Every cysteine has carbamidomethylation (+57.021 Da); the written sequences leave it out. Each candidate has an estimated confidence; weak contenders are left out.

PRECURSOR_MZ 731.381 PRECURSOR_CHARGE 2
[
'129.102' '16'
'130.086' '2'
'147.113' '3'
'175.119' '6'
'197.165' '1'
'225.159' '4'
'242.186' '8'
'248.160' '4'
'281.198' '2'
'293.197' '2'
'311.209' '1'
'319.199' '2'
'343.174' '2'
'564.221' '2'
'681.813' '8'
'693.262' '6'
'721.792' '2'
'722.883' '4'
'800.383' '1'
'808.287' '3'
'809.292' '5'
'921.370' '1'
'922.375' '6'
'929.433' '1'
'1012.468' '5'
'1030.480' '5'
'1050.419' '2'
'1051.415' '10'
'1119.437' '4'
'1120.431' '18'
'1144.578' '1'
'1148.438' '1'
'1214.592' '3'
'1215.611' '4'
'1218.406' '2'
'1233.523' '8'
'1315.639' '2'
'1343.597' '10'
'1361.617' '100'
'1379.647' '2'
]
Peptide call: RADQLSEETLATK, 90%
Modified residues: none
Monoisotopic mass: 1460.7471 Da
Bonds covered: 7 of 12
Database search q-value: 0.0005
Stretches of unproven order: R1-D3, Q4-E7
Fragment matches:
m/z 129.102: y_1-H2O
m/z 130.086: y_1-NH3
m/z 147.113: y_1
m/z 248.160: y_2
m/z 319.199: y_3
m/z 343.174: b_3
m/z 800.383: b_7
m/z 929.433: b_8
m/z 1012.468: b_9-H2O
m/z 1030.480: b_9
m/z 1214.592: b_11
m/z 1315.639: b_12

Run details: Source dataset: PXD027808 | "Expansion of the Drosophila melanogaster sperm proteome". The sample comes from Drosophila melanogaster. Experimental condition: strain: w1118; material: sperm from seminal vesicles; time: 7 days old; medium: cornmeal medium. Proteolysis: trypsin. Mass spectrometer used: Q Exactive.